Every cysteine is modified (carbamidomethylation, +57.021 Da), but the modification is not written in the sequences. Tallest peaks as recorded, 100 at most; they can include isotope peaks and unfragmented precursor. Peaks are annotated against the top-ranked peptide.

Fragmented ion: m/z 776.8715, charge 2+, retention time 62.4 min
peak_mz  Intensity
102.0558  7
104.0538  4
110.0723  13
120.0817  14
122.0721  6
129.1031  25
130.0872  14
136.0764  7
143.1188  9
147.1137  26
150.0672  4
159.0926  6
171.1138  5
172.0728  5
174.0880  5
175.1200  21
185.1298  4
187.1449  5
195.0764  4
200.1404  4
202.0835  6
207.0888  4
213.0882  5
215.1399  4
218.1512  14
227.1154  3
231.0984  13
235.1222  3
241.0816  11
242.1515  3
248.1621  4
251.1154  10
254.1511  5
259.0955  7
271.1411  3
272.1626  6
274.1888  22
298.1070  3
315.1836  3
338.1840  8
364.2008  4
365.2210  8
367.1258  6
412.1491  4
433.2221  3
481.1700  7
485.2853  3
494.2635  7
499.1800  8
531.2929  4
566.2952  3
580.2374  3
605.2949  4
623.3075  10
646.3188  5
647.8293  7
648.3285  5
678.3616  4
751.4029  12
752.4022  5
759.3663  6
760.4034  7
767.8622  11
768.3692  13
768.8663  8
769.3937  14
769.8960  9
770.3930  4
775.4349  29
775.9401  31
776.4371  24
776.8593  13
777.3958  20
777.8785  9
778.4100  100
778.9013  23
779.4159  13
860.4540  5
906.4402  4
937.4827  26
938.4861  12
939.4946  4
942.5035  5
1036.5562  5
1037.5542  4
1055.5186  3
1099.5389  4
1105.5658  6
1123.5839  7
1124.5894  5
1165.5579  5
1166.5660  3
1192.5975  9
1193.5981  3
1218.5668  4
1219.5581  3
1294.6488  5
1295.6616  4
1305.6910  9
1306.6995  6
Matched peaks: y1 = 147.1137, y2 = 218.1512, y3 = 365.2210, y4 = 494.2635, y5 = 623.3075, y6 = 751.4029, y7 = 937.4827, y8 = 1036.5562, y9 = 1123.5839, y11 = 1294.6488, y11++ = 647.8293, b2 = 259.0955, y1-H2O = 129.1031, y1-NH3 = 130.0872, y2-H2O = 200.1404, y5-H2O = 605.2949, y9-H2O = 1105.5658, b2-H2O = 241.0816, b3-H2O = 298.1070, b4-H2O = 412.1491, b5-H2O = 499.1800, a1 = 102.0558, a2 = 231.0984, precursor-H2O++ = 767.8622, imm(F) = 120.0817, imm(W) = 159.0926, y11++ 13C = 648.3285, y6 13C = 752.4022, precursor-H2O++ 13C = 768.3692, precursor-H2O++ 13C2 = 768.8663, y7 13C = 938.4861, y7 13C2 = 939.4946, y8 13C = 1037.5542, y9 13C = 1124.5894, y11 13C = 1295.6616
Candidates, best first:
1) EEGNSVWKEEFAK: 99%
Modifications: none; Calculated monoisotopic mass: 1551.7205 Da; Bond coverage: 10 of 12; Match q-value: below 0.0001; Protein's organism: Candida albicans; Measured neutral mass: 1551.728 Da

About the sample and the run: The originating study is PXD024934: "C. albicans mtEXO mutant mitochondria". Source organism: Candida albicans. The enzyme used for digestion was trypsin. Measured on LTQ Orbitrap Elite (HCD).